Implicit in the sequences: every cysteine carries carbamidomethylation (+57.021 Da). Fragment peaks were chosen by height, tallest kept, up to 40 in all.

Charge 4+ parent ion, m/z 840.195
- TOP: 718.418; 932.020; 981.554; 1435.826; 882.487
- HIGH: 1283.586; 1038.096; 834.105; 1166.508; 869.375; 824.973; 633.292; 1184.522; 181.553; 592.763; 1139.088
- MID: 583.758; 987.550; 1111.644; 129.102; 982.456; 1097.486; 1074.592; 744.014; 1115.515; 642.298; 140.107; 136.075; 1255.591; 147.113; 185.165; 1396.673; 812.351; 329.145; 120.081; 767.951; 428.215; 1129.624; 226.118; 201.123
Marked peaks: y1-H2O at 129.102 | y1 at 147.113 | internal PQ at 226.118 | internal QEA at 329.145 | internal VVDN at 428.215 | b11-H2O 2+ at 583.758 | b11 2+ at 592.763 | b12-H2O 2+ at 633.292 | b12 2+ at 642.298 | y12 2+ at 718.418 | y13 2+ at 767.951 | b7 at 812.351 | y14 2+ at 824.973 | b8 at 869.375 | y15 2+ at 882.487 | y16 2+ at 932.020 | y17 2+ at 981.554 | b9 at 982.456 | y18 2+ at 1038.096 | b10 at 1097.486 | y9 at 1111.644 | b11-H2O at 1166.508 | b11 at 1184.522 | a12 at 1255.591 | b12 at 1283.586 | b13 at 1396.673 | y12 at 1435.826
Proposed sequence: DRPQEADGIDSVIVVDNVPQVGPDRLEK(prop)LK (long shot, 35%); other (likely, 65%)
Observed mass: 3356.751 Da

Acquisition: Species in the dataset: Escherichia coli and Homo sapiens. Sample conditions: strain: A549; material: cells; treatment: 4% formaldehyde fixation; dose: 1 mM labeling reagent; time: 30 min labeling; medium: Ham's F-12K with 10% FBS. Digestion protease: trypsin. Data were collected with HCD fragmentation on Orbitrap Eclipse.